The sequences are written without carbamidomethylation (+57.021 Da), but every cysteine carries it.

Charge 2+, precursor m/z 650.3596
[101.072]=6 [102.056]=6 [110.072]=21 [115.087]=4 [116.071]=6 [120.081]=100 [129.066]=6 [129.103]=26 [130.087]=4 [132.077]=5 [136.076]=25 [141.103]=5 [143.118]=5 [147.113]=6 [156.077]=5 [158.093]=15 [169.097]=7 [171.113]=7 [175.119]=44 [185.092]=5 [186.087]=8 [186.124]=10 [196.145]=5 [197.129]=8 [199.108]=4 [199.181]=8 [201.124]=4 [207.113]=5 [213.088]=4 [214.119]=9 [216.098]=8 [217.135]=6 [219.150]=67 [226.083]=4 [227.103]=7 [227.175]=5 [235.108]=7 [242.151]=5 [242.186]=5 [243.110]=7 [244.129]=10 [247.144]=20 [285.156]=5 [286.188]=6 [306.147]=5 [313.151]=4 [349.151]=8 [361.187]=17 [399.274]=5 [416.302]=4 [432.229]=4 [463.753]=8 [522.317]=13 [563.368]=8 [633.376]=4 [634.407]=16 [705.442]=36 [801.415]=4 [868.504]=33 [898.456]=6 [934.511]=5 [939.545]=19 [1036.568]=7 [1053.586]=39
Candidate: FVNAYAAFLKR, probability 90%
Modified residues: none
Elemental formula: C63H94N16O14
Monoisotopic mass: 1298.7135 Da
Explained intensity: 68%
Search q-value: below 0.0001
Protein: 40S ribosomal protein S19 (NCU07826, Q7SBD8)
Observed mass: 1298.705 Da
Order not fixed by the main ion series: F1-V2, L9-K10
Peak assignments:
175.119: y1
416.302: y3
563.368: y4
634.407: y5
705.442: y6
868.504: y7
939.545: y8
1053.586: y9
247.144: b2
361.187: b3
432.229: b4
158.093: y1-NH3
286.188: y2-NH3
399.274: y3-NH3
1036.568: y9-NH3
219.150: a2
186.087: internal NA
186.124: internal VN-CO
207.113: internal AY-CO
214.119: internal VN
235.108: internal AY
242.186: internal LK
285.156: internal VNA
306.147: internal AYA
349.151: internal NAY
120.081: Imm-F
136.076: Imm-Y

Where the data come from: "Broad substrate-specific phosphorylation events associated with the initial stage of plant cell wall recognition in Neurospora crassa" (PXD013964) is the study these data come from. The sample is from Neurospora crassa. Experimental condition: strain: FGSC 2489; genotype: wild type; medium: Vogel's salts, pre-grown on 2% sucrose; treatment: D-galacturonic acid + L-rhamnose; dose: 1 mM each; time: 2 minute. Protease: trypsin. Instrument for these spectra: Q Exactive.